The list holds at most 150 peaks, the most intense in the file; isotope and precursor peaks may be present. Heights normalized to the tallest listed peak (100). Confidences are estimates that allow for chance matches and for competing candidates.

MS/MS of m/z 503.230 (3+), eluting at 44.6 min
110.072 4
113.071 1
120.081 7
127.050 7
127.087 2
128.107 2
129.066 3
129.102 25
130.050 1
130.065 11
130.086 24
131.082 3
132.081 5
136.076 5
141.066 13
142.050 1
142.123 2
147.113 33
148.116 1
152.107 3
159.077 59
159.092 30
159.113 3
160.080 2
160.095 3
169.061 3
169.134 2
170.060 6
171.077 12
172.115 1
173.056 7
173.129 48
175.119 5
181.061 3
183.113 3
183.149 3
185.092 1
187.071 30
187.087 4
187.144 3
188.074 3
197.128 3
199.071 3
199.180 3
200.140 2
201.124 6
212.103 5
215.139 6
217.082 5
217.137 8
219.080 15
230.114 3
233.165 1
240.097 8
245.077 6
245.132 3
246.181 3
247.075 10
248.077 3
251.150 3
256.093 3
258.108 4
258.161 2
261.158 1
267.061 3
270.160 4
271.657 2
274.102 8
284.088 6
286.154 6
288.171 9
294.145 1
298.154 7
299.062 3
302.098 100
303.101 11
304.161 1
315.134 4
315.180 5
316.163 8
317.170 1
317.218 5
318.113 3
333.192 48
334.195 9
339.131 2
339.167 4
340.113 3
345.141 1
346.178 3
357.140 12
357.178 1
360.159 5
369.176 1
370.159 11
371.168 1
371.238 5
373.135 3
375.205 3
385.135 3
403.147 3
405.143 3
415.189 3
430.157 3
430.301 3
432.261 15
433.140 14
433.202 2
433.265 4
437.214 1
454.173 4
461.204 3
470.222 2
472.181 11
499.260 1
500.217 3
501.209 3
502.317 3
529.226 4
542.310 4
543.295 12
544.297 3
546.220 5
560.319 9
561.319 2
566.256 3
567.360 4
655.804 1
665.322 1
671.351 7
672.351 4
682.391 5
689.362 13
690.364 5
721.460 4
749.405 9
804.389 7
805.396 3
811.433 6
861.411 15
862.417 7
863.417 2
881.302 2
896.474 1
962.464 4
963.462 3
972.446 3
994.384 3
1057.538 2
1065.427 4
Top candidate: DADMLTGDEQVWK [99%]
Elemental formula: C64H98N16O24S
Monoisotopic mass: 1506.6661 Da
Intensity explained: 65%
Bond coverage: 11 of 12
Species: Homo sapiens
Measured neutral mass: 1506.668 Da
Order taken from the database: D1-A2
Matched peaks: y1 at 147.113, y2 at 333.192, y3 at 432.261, y4 at 560.319, y5 at 689.362, y6 at 804.389, y7 at 861.411, y8 at 962.464, b2 at 187.071, b3 at 302.098, b4 at 433.140, b5 at 546.220, y1-H2O at 129.102, y1-NH3 at 130.086, y2-H2O at 315.180, y2-NH3 at 316.163, y4-H2O at 542.310, y4-NH3 at 543.295, y5-H2O at 671.351, y9-H2O at 1057.538, b2-H2O at 169.061, b3-H2O at 284.088, a2 at 159.077, a3 at 274.102, a4 at 405.143, int. GD at 173.056, int. LT-CO at 187.144, int. LT-H2O at 197.128, int. LT at 215.139, int. DE-CO at 217.082, int. ML-CO at 217.137, int. DM-CO at 219.080, int. EQ-CO at 230.114, int. EQ-H2O at 240.097, int. DE at 245.077, int. ML at 245.132, int. DM at 247.075, int. EQ at 258.108, int. VW-CO at 258.161, int. VW at 286.154, int. ADM at 318.113, int. EQV-H2O at 339.167, int. MLT at 346.178, int. EQV at 357.178, int. DML at 360.159, int. DEQ at 373.135, int. TGDE at 403.147, int. GDEQ at 430.157, int. DMLT at 461.204, imm. W at 159.092, y1 isotope at 148.116, a2 isotope at 160.080, imm. W isotope at 160.095, b2 isotope at 188.074, int. DM isotope at 248.077, b3 isotope at 303.101, y2-NH3 isotope at 317.170, y2 isotope at 334.195, y3 isotope at 433.265, y4-NH3 isotope at 544.297, y4 isotope at 561.319, y5-H2O isotope at 672.351, y5 isotope at 690.364, y6 isotope at 805.396, y7 isotope at 862.417, y7 2nd isotope at 863.417, y8 isotope at 963.462

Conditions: This sample is of Homo sapiens origin. The protease here was trypsin. Fragmentation mode: HCD.